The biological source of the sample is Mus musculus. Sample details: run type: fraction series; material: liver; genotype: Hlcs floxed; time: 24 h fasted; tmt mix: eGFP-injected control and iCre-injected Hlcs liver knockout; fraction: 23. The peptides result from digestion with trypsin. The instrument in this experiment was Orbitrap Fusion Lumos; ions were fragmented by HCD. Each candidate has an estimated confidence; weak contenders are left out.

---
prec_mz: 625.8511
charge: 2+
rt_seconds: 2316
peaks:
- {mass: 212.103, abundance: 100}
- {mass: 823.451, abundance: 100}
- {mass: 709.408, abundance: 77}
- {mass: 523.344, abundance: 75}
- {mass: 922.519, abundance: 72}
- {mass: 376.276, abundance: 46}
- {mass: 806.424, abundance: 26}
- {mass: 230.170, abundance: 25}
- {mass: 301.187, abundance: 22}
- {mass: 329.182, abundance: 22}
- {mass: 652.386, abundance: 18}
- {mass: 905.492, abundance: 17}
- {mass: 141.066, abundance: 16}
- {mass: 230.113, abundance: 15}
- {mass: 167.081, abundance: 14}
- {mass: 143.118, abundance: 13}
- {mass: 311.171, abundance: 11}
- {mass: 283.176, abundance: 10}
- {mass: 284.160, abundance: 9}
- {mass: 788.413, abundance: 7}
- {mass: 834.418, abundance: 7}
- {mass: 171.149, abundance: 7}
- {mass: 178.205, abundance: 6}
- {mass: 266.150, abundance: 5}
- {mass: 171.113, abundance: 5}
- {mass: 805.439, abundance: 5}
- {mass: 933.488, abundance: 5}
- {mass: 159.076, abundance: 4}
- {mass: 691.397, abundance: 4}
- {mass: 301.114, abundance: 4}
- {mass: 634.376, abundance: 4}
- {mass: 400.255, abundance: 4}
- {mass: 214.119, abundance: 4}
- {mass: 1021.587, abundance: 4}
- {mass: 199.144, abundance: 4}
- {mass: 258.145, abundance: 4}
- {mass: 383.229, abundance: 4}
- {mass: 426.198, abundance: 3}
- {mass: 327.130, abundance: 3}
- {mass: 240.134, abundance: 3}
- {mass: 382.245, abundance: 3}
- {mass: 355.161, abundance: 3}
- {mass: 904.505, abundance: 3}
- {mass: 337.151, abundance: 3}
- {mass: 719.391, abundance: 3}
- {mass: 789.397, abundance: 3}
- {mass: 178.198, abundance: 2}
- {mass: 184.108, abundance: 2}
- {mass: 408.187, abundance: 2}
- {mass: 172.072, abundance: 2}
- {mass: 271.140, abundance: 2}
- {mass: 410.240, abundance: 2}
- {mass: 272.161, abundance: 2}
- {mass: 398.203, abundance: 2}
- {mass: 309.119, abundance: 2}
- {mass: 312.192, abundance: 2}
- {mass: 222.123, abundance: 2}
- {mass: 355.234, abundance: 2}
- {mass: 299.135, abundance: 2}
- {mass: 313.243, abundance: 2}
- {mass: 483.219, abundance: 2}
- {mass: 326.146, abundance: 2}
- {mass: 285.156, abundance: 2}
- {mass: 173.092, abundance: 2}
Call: GTAVVNGEFK(tmt) (0.99)
Chemical formula: C53[13C]4H92N13[15N]O17
Theoretical neutral mass: 1249.6869 Da
Precursor mass error: +0.6 ppm
Explained intensity: 85%
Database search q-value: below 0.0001
Precursor neutral mass: 1249.688 Da
Order not fixed by the main ion series: G1-T2
Labelled peaks: b2-H2O+ (141.066), internal AV-CO (143.118), b2+ (159.076), internal AV (171.113), internal VV-CO (171.149), internal NG (172.072), internal TA (173.092), internal VV (199.144), b3-H2O+ (212.103), internal VN (214.119), b3+ (230.113), tag ion (230.170), internal VNG (271.140), internal TAV (272.161), internal NGE (301.114), a4+ (301.187), b4-H2O+ (311.171), b4+ (329.182), y1+ (376.276), b5-H2O+ (410.240), y2+ (523.344), y3-H2O+ (634.376), y3+ (652.386), y4-H2O+ (691.397), y4+ (709.408), y5-H2O+ (805.439), y5-NH3+ (806.424), y5+ (823.451), y6-H2O+ (904.505), y6-NH3+ (905.492), y6+ (922.519), y7+ (1021.587)